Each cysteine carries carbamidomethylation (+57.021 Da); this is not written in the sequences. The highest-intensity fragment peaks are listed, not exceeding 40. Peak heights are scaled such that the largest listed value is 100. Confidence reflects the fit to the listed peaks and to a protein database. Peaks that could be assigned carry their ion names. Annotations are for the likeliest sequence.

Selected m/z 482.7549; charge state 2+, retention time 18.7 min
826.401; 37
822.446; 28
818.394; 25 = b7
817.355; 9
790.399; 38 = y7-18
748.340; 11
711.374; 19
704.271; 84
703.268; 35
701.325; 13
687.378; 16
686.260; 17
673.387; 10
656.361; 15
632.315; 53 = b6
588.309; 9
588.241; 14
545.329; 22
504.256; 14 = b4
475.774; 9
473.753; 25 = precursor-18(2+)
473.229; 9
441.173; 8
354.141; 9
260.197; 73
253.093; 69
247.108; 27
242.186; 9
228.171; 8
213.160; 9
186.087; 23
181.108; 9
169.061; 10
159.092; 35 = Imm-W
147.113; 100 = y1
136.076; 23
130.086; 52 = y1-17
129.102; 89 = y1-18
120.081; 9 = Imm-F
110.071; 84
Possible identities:
- RFAEAGWK - fairly confident
Formula: C45H65N13O11
Error: +2.7 ppm
Bonds covered: 3 of 7
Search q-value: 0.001
Neutral mass: 963.495 Da
Order not fixed by the main ion series: R1-E4, A5-G6
Looks chimeric with: HDTSFDLK, charge 2, m/z 481.73; its peaks: b2 (253.093) | y2 (260.197) | b3 (354.141) | b4 (441.173) | b5 (588.241) | b6 (703.268)

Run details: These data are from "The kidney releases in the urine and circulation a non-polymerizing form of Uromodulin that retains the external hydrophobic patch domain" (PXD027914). Sample conditions: organism: Homo sapiens; method: Orbitrap Fusion Lumos, trypsin digest, EThcD. Protease: trypsin. Fragmentation: HCD.